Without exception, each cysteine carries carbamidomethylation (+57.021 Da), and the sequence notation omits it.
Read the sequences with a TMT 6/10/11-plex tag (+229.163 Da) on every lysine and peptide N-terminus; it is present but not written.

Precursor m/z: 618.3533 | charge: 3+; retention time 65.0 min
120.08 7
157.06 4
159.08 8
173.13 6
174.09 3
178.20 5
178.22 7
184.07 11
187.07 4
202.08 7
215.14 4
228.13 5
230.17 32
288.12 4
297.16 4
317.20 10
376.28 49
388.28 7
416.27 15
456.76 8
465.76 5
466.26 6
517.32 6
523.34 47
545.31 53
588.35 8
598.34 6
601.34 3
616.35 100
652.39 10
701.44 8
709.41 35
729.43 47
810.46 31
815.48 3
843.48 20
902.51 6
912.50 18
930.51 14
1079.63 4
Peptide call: SVEALNSLTGEFK 0.99
Modified residues: only the fixed ones
Precursor error: +1.8 ppm
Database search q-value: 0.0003
Source protein: Creatine kinase M-type (Ckm, P07310)
Taxon: Mus musculus
Observed mass: 1852.038 Da
Identified fragments:
* 120.08 = imm F
* 159.08 = internal TG
* 174.09 = internal NS-CO
* 184.07 = internal NS-H2O
* 187.07 = internal GE
* 202.08 = internal NS
* 215.14 = internal LT
* 228.13 = internal LN
* 230.17 = tag ion
* 288.12 = internal TGE
* 317.20 = b1
* 376.28 = y1
* 388.28 = a2
* 416.27 = b2
* 517.32 = a3
* 523.34 = y2
* 545.31 = b3
* 588.35 = a4
* 598.34 = b4-H2O
* 616.35 = b4
* 652.39 = y3
* 701.44 = a5
* 709.41 = y4
* 729.43 = b5
* 810.46 = y5
* 815.48 = a6
* 843.48 = b6
* 902.51 = a7
* 912.50 = b7-H2O
* 930.51 = b7

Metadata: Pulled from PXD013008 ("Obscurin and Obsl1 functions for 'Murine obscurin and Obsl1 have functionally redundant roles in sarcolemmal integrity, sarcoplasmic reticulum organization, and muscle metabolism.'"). The sample was obtained from Mus musculus. Whole muscle lysed, acto-myosin removed by precipitation, trypsin digest, isobaric TMT labelling, pooled and fractionated by high pH reverse phase; nano UPLC C18 on Orbitrap with HCD and EThcD fragmentation. Recorded for this sample: run type: fraction series; material: tibialis anterior muscle. For digestion, trypsin was used. Measured on LTQ Orbitrap Elite (HCD).